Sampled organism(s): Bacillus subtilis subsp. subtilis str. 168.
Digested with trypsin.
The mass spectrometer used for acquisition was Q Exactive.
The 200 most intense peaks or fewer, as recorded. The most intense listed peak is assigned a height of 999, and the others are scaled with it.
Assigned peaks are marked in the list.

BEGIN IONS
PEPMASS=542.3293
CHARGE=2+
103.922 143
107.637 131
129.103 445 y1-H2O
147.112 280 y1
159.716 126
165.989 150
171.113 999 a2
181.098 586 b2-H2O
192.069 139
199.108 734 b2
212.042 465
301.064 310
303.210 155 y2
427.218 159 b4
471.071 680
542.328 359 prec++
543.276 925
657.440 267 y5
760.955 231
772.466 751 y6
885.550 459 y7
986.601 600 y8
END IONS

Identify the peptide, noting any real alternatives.
PTIN[Deamidated]QLIRK, very strong

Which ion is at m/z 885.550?
m/z: 885.550 | Ion: y7 | Description: the last 7 residues (INQLIRK), charge 1+

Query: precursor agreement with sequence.
Calculation gives m/z 542.3297, hence an error of -0.7 ppm.